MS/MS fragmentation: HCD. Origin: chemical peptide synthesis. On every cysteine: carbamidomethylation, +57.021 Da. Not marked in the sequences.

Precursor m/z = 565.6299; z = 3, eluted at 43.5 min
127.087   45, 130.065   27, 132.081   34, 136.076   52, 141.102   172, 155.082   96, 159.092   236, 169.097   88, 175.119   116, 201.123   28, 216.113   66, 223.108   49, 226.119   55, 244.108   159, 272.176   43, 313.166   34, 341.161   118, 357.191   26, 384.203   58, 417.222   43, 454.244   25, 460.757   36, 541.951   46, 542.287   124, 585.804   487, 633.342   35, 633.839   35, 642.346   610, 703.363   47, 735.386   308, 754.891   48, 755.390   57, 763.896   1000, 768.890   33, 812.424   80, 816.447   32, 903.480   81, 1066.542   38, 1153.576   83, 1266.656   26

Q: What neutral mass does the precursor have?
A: 1693.868 Da. Working: subtract the proton mass 1.00728 from the m/z, then multiply by 3.

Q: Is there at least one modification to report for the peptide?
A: No modifications to list.

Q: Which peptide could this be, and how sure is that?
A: APGWLSYSLRFGGQR [99%]

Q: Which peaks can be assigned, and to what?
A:
175.119	y1
417.222	y4
460.757	y8++
542.287	y9++
585.804	y10++
642.346	y11++
735.386	y12++
763.896	y13++
812.424	y14++
541.951	y14+++
169.097	b2
226.119	b3
703.363	y6-NH3
816.447	y7-NH3
903.480	y8-NH3
1066.542	y9-NH3
1153.576	y10-NH3
1266.656	y11-NH3
633.342	y11-H2O++
633.839	y11-NH3++
754.891	y13-H2O++
755.390	y13-NH3++
141.102	a2
127.087	internal PG-CO
155.082	internal PG
201.123	internal LS
216.113	internal GW-CO
244.108	internal GW
341.161	internal PGW
357.191	internal GWL
454.244	internal PGWL
136.076	imm. Y
159.092	imm. W